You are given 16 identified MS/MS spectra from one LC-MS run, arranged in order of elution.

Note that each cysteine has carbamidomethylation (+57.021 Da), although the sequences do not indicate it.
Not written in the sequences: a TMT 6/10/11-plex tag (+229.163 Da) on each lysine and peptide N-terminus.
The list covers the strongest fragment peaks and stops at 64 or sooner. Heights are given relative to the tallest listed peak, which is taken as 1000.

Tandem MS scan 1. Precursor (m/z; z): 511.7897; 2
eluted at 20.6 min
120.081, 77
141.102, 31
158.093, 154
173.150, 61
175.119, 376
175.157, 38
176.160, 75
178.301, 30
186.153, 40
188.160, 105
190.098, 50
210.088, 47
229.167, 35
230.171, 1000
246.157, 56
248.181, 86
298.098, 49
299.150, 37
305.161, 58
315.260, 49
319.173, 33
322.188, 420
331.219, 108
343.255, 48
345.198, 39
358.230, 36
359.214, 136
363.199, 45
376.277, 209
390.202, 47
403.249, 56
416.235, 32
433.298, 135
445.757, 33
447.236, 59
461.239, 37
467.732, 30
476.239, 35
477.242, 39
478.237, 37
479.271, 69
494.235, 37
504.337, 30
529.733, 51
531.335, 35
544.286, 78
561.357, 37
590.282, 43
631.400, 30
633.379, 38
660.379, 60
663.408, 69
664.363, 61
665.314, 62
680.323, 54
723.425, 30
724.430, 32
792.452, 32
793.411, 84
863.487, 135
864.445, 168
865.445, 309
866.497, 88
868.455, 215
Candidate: ITSESTR, fairly high
Fragment ions: 175.119 [y1 +R], 363.199 [y3 +ST], 680.323 [y6 +TSE], 343.255 [b1 +I], 531.335 [b3 +TS], 660.379 [b4 +E], 158.093 [y1-NH3], 315.260 [a1], 230.171 [intact tag]

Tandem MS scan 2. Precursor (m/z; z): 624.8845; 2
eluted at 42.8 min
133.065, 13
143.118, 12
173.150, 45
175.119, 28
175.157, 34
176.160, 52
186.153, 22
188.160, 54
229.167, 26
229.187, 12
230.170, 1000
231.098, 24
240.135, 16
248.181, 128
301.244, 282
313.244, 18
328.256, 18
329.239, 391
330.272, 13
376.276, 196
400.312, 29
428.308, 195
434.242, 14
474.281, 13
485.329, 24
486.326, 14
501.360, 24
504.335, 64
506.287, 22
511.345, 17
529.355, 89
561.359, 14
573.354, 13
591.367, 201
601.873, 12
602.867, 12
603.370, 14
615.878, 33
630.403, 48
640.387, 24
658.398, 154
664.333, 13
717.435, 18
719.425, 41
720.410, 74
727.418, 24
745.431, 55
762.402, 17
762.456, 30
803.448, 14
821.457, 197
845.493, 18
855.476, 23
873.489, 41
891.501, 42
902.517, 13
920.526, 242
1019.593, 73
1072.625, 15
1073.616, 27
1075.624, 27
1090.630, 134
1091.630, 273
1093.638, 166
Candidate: VVTESQK, high
Fragment ions: 376.276 [y1 +K], 504.335 [y2 +Q], 591.367 [y3 +S], 720.410 [y4 +E], 821.457 [y5 +T], 920.526 [y6 +V], 329.239 [b1 +V], 428.308 [b2 +V], 529.355 [b3 +T], 658.398 [b4 +E], 745.431 [b5 +S], 873.489 [b6 +Q], 486.326 [y2-H2O], 573.354 [y3-H2O], 803.448 [y5-H2O], 902.517 [y6-H2O], 511.345 [b3-H2O], 640.387 [b4-H2O], 727.418 [b5-H2O], 855.476 [b6-H2O], 301.244 [a1], 400.312 [a2], 501.360 [a3], 630.403 [a4], 717.435 [a5], 845.493 [a6], 615.878 [p-H2O(2+)], 231.098 [internal TE], 230.170 [intact tag]

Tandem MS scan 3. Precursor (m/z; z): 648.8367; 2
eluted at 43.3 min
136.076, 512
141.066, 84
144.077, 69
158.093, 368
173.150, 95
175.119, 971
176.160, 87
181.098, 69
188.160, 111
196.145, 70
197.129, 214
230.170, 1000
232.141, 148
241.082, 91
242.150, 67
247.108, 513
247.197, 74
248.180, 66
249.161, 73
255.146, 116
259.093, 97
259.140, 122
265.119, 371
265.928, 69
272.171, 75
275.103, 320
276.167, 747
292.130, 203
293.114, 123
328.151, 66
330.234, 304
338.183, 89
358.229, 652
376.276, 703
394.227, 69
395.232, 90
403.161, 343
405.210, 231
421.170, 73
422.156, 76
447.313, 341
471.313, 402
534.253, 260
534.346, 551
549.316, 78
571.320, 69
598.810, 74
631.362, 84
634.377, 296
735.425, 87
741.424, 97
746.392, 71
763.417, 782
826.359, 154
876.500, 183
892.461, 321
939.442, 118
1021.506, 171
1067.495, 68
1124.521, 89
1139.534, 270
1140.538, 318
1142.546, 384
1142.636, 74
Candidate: QLYEEETR, high
Fragment ions: 175.119 [y1 +R], 276.167 [y2 +T], 405.210 [y3 +E], 534.253 [y4 +E], 826.359 [y6 +YE], 939.442 [y7 +L], 358.229 [b1 +Q], 471.313 [b2 +L], 634.377 [b3 +Y], 763.417 [b4 +E], 892.461 [b5 +E], 1021.506 [b6 +E], 158.093 [y1-NH3], 259.140 [y2-NH3], 746.392 [b4-NH3], 330.234 [a1], 735.425 [a4], 241.082 [internal EE-H2O], 259.093 [internal EE], 265.119 [internal YE-CO], 275.103 [internal YE-H2O], 293.114 [internal YE], 422.156 [internal YEE], 136.076 [Imm-Y], 230.170 [intact tag]

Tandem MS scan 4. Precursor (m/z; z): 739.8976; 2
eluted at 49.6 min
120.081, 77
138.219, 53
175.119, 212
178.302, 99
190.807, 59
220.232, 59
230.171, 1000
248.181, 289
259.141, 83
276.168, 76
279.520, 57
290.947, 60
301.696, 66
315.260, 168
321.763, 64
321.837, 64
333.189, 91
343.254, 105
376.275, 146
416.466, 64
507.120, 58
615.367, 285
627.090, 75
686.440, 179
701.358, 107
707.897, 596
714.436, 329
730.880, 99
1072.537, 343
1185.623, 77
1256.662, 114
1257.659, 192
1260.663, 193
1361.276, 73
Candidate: LSGGAVPSASM[Oxidation]TR, fairly high
Fragment ions: 175.119 [y1 +R], 276.168 [y2 +T], 343.254 [b1 +L], 615.367 [b5], 714.436 [b6 +V], 259.141 [y2-NH3], 701.358 [y7-CH4SO], 1072.537 [y12-CH4SO], 1185.623 [b11-H2O], 315.260 [a1], 686.440 [a6], 707.897 [p-CH4SO(2+)], 230.171 [intact tag]

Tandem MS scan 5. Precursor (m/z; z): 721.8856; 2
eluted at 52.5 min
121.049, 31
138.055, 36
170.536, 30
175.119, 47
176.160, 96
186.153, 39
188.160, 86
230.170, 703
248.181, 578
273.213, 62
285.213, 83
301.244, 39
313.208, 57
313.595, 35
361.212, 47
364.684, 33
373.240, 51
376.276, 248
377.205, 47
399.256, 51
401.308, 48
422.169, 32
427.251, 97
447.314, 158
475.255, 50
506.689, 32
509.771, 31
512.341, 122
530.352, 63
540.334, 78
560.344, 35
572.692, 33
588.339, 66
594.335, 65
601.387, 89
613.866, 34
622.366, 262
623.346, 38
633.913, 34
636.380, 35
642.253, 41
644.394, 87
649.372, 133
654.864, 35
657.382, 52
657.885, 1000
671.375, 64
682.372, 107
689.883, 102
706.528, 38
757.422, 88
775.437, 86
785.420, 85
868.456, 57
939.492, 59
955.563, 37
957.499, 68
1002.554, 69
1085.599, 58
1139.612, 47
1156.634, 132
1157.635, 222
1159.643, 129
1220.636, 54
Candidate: MNLM[Oxidation]NM[Oxidation]AK, fairly high
Fragment ions: 376.276 [y1 +K], 447.314 [y2 +A], 361.212 [b1 +M], 475.255 [b2 +N], 588.339 [b3 +L], 530.352 [y3-CH4SO], 644.394 [y4-CH4SO], 671.375 [b4-CH4SO], 785.420 [b5-CH4SO], 560.344 [a3], 689.883 [p-CH4SO(2+)], 230.170 [intact tag]

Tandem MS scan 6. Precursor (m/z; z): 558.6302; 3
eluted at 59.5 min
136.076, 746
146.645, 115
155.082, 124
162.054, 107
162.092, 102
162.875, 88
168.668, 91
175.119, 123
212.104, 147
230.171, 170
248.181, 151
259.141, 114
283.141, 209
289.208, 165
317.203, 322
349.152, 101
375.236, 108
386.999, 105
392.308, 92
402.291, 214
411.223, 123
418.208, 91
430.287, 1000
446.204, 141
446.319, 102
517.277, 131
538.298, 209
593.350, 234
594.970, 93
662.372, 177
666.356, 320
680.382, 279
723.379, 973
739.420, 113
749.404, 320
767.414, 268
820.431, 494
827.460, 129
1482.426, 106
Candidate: SLYSSSPGGAYVTR, high
Fragment ions: 175.119 [y1 +R], 375.236 [y3 +VT], 538.298 [y4 +Y], 666.356 [y6 +GA], 723.379 [y7 +G], 820.431 [y8 +P], 317.203 [b1 +S], 430.287 [b2 +L], 593.350 [b3 +Y], 680.382 [b4 +S], 767.414 [b5 +S], 259.141 [y2-NH3], 662.372 [b4-H2O], 749.404 [b5-H2O], 289.208 [a1], 402.291 [a2], 739.420 [a5], 155.082 [internal PG], 212.104 [internal PGG], 283.141 [internal PGGA], 349.152 [internal GGAY], 446.204 [internal PGGAY], 136.076 [Imm-Y], 230.171 [intact tag]

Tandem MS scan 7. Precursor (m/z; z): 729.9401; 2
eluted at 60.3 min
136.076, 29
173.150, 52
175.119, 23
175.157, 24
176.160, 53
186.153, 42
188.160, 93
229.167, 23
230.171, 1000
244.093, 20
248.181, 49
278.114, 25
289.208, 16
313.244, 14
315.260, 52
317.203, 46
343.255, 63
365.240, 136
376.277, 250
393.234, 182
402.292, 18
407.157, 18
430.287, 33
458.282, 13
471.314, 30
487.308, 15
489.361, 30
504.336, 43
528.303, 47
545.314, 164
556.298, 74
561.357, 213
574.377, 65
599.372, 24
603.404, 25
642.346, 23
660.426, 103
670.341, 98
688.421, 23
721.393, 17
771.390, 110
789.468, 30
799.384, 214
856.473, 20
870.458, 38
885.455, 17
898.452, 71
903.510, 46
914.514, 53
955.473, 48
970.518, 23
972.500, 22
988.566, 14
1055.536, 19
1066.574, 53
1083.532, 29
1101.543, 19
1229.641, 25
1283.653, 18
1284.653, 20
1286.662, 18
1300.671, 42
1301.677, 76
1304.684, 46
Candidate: LQQEQNLK, fairly high
Fragment ions: 376.277 [y1 +K], 489.361 [y2 +L], 603.404 [y3 +N], 988.566 [y6 +QEQ], 343.255 [b1 +L], 471.314 [b2 +Q], 599.372 [b3 +Q], 856.473 [b5 +EQ], 970.518 [b6 +N], 1066.574 [b7-NH3], 315.260 [a1], 230.171 [intact tag]

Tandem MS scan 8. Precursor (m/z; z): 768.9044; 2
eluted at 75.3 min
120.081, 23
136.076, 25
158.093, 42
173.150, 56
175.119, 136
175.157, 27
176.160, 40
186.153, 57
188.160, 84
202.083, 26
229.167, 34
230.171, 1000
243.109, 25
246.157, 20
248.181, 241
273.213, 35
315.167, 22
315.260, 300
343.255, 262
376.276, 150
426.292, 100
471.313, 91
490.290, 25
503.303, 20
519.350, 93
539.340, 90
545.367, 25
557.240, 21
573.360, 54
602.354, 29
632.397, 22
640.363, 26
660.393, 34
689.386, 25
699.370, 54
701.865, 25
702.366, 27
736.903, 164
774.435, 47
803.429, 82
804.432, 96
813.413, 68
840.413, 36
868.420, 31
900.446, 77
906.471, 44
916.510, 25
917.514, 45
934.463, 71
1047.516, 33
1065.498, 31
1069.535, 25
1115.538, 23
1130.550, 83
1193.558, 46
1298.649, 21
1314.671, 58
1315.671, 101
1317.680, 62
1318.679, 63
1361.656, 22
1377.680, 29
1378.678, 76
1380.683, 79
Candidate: LM[Oxidation]FSNCYK, high
Fragment ions: 376.276 [y1 +K], 539.340 [y2 +Y], 699.370 [y3 +C], 813.413 [y4 +N], 900.446 [y5 +S], 1047.516 [y6 +F], 343.255 [b1 +L], 490.290 [b2 +M[Oxidation]], 1130.550 [y7-CH4SO], 426.292 [b2-CH4SO], 573.360 [b3-CH4SO], 660.393 [b4-CH4SO], 774.435 [b5-CH4SO], 934.463 [b6-CH4SO], 315.260 [a1], 736.903 [p-CH4SO(2+)], 120.081 [Imm-F], 136.076 [Imm-Y], 230.171 [intact tag]
Likely also present: IQMSNLMNQAR (2+), giving 175.119 [y1], 246.157 [y2], 471.313 [b2], 602.354 [b3], 689.386 [b4], 803.429 [b5], 916.510 [b6]

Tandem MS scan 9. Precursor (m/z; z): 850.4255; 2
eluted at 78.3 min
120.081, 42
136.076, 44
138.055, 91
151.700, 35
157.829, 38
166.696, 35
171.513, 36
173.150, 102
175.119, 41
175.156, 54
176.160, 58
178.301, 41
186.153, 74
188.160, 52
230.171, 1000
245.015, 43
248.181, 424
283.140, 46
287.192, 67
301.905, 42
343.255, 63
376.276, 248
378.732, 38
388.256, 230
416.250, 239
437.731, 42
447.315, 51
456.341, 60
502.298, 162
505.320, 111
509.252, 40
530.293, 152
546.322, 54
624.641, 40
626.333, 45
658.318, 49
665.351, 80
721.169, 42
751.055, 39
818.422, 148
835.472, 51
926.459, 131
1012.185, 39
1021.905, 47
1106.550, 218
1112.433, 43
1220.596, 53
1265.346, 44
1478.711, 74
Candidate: WNPM[Oxidation]GGFCEK, high
Fragment ions: 376.276 [y1 +K], 505.320 [y2 +E], 665.351 [y3 +C], 926.459 [y6 +GGF], 416.250 [b1 +W], 530.293 [b2 +N], 1106.550 [y8-CH4SO], 1220.596 [y9-CH4SO], 388.256 [a1], 502.298 [a2], 818.422 [p-CH4SO(2+)], 120.081 [Imm-F], 230.171 [intact tag]

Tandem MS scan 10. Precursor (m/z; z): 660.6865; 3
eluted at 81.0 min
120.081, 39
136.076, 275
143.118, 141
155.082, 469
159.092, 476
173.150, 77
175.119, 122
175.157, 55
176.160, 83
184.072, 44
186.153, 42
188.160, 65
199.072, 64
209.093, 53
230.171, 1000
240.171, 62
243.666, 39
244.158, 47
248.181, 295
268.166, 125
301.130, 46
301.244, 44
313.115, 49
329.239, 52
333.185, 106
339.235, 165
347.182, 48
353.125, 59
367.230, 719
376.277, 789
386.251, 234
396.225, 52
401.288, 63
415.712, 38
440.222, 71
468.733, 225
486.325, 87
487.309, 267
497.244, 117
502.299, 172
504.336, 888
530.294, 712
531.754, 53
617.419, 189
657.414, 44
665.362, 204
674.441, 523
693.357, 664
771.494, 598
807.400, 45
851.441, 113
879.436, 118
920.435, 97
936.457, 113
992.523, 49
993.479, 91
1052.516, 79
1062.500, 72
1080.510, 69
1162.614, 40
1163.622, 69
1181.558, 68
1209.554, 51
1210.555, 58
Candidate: HYYWGGSEPGIQK, high
Fragment ions: 376.277 [y1 +K], 504.336 [y2 +Q], 617.419 [y3 +I], 674.441 [y4 +G], 771.494 [y5 +P], 386.251 [y5(2+)], 367.230 [b1 +H], 530.294 [b2 +Y], 693.357 [b3 +Y], 347.182 [b3(2+)], 879.436 [b4 +W], 440.222 [b4(2+)], 936.457 [b5 +G], 468.733 [b5(2+)], 993.479 [b6 +G], 497.244 [b6(2+)], 1080.510 [b7 +S], 1209.554 [b8 +E], 486.325 [y2-H2O], 487.309 [y2-NH3], 244.158 [y2-NH3(2+)], 657.414 [y4-NH3], 1062.500 [b7-H2O], 531.754 [b7-H2O(2+)], 339.235 [a1], 502.299 [a2], 665.362 [a3], 851.441 [a4], 1052.516 [a7], 1181.558 [a8], 155.082 [internal PG], 268.166 [internal PGI], 301.130 [internal WGG], 396.225 [internal PGIQ], 136.076 [Imm-Y], 159.092 [Imm-W], 230.171 [intact tag], 1210.555 [b8 M+1]

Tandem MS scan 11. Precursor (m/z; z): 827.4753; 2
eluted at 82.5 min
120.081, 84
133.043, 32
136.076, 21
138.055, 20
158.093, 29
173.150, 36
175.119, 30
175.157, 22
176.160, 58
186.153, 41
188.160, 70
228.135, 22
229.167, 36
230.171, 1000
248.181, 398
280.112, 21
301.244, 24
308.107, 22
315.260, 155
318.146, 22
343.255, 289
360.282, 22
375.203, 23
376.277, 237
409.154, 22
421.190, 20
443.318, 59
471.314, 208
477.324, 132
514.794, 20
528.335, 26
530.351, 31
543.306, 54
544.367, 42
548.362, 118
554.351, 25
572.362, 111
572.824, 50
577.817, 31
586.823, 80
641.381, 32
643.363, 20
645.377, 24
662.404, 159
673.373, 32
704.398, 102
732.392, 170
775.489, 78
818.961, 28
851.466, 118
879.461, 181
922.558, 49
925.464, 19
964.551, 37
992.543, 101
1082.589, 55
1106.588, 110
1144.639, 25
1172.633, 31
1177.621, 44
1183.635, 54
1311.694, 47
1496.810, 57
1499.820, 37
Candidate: LQTCFINATK, high
Fragment ions: 376.277 [y1 +K], 477.324 [y2 +T], 548.362 [y3 +A], 662.404 [y4 +N], 775.489 [y5 +I], 922.558 [y6 +F], 1082.589 [y7 +C], 1183.635 [y8 +T], 1311.694 [y9 +Q], 343.255 [b1 +L], 471.314 [b2 +Q], 572.362 [b3 +T], 732.392 [b4 +C], 879.461 [b5 +F], 992.543 [b6 +I], 1106.588 [b7 +N], 1177.621 [b8 +A], 530.351 [y3-H2O], 645.377 [y4-NH3], 554.351 [b3-H2O], 315.260 [a1], 443.318 [a2], 544.367 [a3], 704.398 [a4], 851.466 [a5], 964.551 [a6], 818.961 [p-NH3(2+)], 228.135 [internal IN], 280.112 [internal CF-CO], 308.107 [internal CF], 375.203 [internal FIN], 409.154 [internal TCF], 421.190 [internal CFI], 120.081 [Imm-F], 133.043 [Imm-C(cam)], 230.171 [intact tag]

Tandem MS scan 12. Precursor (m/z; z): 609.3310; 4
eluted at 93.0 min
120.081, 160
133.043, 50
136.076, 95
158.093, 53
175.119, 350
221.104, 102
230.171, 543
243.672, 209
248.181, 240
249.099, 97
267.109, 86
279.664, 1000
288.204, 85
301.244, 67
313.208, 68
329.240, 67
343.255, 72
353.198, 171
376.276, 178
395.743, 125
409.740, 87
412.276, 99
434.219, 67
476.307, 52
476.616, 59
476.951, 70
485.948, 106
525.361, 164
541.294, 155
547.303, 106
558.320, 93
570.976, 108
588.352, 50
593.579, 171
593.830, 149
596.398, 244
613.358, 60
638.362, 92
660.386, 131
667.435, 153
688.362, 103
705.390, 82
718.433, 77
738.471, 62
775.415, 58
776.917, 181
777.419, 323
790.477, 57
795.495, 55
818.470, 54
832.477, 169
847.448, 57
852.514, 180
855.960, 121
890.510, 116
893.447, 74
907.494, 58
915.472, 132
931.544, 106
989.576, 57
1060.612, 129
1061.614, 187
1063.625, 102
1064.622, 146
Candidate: RGDFIPGLRVDGM[Oxidation]DILCVR, high
Fragment ions: 175.119 [y1 +R], 434.219 [y3 +CV], 547.303 [y4 +L], 660.386 [y5 +I], 775.415 [y6 +D], 558.320 [b3 +RGD], 279.664 [b3(2+)], 705.390 [b4 +F], 353.198 [b4(2+)], 818.470 [b5 +I], 409.740 [b5(2+)], 485.948 [b11(3+)], 158.093 [y1-NH3], 915.472 [y8-CH4SO], 541.294 [b3-NH3], 688.362 [b4-NH3], 790.477 [a5], 638.362 [internal PGLRVD], 120.081 [Imm-F], 133.043 [Imm-C(cam)], 230.171 [intact tag]
Likely also present: VFLENVIR (2+), giving 288.204 [y2], 476.307 [b2], 718.433 [b4], 832.477 [b5], 890.510 [y7], 931.544 [b6]

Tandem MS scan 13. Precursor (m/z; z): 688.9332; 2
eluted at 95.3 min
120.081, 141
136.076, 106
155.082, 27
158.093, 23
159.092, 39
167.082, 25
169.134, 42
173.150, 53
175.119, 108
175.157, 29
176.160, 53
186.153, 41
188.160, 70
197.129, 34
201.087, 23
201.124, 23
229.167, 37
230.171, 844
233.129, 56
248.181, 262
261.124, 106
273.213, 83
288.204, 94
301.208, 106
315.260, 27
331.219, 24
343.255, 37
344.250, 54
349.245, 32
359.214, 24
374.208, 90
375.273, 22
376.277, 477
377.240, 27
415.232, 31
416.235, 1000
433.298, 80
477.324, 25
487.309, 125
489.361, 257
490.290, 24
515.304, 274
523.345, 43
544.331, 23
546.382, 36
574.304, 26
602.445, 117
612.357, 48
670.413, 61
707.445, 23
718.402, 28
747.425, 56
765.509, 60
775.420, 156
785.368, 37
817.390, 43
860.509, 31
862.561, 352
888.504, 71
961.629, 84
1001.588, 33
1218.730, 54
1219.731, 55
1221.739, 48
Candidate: ADVPYILK, high
Fragment ions: 376.277 [y1 +K], 489.361 [y2 +L], 602.445 [y3 +I], 765.509 [y4 +Y], 862.561 [y5 +P], 961.629 [y6 +V], 301.208 [b1 +A], 416.235 [b2 +D], 515.304 [b3 +V], 612.357 [b4 +P], 775.420 [b5 +Y], 888.504 [b6 +I], 1001.588 [b7 +L], 273.213 [a1], 487.309 [a3], 747.425 [a5], 860.509 [a6], 169.134 [internal VP-CO], 197.129 [internal VP], 233.129 [internal PY-CO], 261.124 [internal PY], 374.208 [internal PYI], 136.076 [Imm-Y], 230.171 [intact tag]

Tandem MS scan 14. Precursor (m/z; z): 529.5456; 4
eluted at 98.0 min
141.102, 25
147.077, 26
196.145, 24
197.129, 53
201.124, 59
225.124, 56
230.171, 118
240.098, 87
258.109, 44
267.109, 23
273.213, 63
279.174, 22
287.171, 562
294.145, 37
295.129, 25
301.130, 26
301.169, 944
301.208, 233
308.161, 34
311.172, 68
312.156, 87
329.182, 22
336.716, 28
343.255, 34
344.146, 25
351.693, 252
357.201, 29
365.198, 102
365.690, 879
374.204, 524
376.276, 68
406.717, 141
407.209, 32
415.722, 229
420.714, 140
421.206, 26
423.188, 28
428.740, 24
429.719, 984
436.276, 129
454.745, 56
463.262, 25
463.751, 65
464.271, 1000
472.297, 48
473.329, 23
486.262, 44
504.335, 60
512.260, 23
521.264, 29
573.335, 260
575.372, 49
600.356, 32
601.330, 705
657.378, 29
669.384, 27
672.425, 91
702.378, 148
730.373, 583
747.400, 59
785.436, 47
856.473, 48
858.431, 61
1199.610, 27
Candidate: LEQGQAIDDLMPAQK, fairly high
Fragment ions: 376.276 [y1 +K], 504.335 [y2 +Q], 575.372 [y3 +A], 672.425 [y4 +P], 336.716 [y4(2+)], 343.255 [b1 +L], 472.297 [b2 +E], 600.356 [b3 +Q], 657.378 [b4 +G], 785.436 [b5 +Q], 856.473 [b6 +A], 1199.610 [b9 +IDD], 230.171 [intact tag]

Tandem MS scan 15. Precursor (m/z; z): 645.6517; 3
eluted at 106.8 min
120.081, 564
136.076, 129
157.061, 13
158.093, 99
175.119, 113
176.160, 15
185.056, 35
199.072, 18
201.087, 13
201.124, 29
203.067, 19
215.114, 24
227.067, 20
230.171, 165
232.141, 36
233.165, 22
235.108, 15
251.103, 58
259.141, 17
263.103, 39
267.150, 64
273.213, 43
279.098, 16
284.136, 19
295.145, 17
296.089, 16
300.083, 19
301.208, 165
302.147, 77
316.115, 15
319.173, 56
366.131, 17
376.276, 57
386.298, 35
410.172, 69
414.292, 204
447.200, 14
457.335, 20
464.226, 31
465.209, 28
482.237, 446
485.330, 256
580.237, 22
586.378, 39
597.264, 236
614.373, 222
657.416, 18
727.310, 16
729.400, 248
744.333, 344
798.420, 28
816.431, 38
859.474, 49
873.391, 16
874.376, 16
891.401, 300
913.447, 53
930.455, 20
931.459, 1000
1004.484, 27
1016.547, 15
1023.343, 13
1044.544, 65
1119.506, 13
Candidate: ALAEDSDIFFDYSGR, high
Fragment ions: 175.119 [y1 +R], 232.141 [y2 +G], 319.173 [y3 +S], 482.237 [y4 +Y], 597.264 [y5 +D], 744.333 [y6 +F], 891.401 [y7 +F], 1004.484 [y8 +I], 1119.506 [y9 +D], 301.208 [b1 +A], 414.292 [b2 +L], 485.330 [b3 +A], 614.373 [b4 +E], 729.400 [b5 +D], 816.431 [b6 +S], 931.459 [b7 +D], 1044.544 [b8 +I], 158.093 [y1-NH3], 215.114 [y2-NH3], 302.147 [y3-NH3], 464.226 [y4-H2O], 465.209 [y4-NH3], 580.237 [y5-NH3], 727.310 [y6-NH3], 873.391 [y7-H2O], 874.376 [y7-NH3], 798.420 [b6-H2O], 913.447 [b7-H2O], 273.213 [a1], 386.298 [a2], 457.335 [a3], 586.378 [a4], 1016.547 [a8], 185.056 [internal DS-H2O], 201.087 [internal AE], 203.067 [internal DS], 235.108 [internal FD-CO], 251.103 [internal YS], 263.103 [internal FD], 267.150 [internal FF-CO], 279.098 [internal DY], 295.145 [internal FF], 316.115 [internal AED], 366.131 [internal DYS], 410.172 [internal FFD], 120.081 [Imm-F], 136.076 [Imm-Y], 230.171 [intact tag]

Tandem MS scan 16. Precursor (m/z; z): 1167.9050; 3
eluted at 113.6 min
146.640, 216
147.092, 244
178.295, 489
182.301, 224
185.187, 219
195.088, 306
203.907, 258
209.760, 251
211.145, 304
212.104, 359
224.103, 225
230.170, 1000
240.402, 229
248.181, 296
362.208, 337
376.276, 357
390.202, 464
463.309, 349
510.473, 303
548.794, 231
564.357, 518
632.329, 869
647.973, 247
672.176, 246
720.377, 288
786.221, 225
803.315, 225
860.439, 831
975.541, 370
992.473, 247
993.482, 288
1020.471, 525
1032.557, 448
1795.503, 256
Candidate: CLELDCWDGPNQEPIIYHGYTFTSK, fairly high
Fragment ions: 376.276 [y1 +K], 463.309 [y2 +S], 564.357 [y3 +T], 975.541 [y6 +YTF], 1032.557 [y7 +G], 390.202 [b1 +C], 632.329 [b3 +LE], 860.439 [b5 +LD], 1020.471 [b6 +C], 362.208 [a1], 992.473 [a6], 195.088 [internal HG], 211.145 [internal PI], 212.104 [internal PN], 230.170 [intact tag], 993.482 [a6 M+1]

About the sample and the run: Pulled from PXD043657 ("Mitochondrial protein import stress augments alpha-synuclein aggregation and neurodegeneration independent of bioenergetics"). This one is from Mus musculus. Conditions of this sample: material: spinal cord, Triton X-100 insoluble fraction; extract: 0.5% Triton X-100 insoluble fraction. Cleaved with trypsin. These spectra were measured on Orbitrap Fusion Lumos.